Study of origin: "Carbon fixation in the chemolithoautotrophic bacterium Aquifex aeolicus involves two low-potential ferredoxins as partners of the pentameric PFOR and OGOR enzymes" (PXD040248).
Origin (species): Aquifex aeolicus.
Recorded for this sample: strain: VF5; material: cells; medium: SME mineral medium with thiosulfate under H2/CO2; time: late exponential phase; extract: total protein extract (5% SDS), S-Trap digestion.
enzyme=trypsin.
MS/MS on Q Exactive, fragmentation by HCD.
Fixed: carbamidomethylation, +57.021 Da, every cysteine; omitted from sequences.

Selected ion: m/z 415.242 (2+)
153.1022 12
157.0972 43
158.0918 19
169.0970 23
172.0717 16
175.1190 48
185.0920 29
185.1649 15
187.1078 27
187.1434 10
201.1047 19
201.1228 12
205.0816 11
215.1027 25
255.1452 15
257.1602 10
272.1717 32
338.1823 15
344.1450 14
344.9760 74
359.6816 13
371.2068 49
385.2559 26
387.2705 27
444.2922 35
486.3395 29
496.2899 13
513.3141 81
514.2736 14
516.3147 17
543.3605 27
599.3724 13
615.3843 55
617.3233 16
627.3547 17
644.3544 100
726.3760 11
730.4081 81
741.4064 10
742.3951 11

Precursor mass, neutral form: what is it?
Computed: 828.469 Da. Method: (m/z − 1.00728) × 2.

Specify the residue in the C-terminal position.
The residue is arginine (R).

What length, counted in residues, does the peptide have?
Residue count: 7.

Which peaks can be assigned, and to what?
y1-NH3+ = 158.0918; y1+ = 175.1190; a2+ = 187.1078; b2+ = 215.1027; y2-NH3+ = 257.1602; b3+ = 344.1450; y3+ = 387.2705; y4+ = 486.3395; y5+ = 615.3843; y6+ = 730.4081

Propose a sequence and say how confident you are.
VDEVLVR (0.99)

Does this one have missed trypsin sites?
No site was missed.

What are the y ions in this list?
y1, y3, y4, y5 and y6.

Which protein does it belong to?
DUF505 domain-containing protein (aq_752, O66955), residues 463 to 469.

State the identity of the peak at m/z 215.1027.
You are looking at b2+ at m/z 215.1027, which corresponds to the first 2 residues (VD), charge 1+.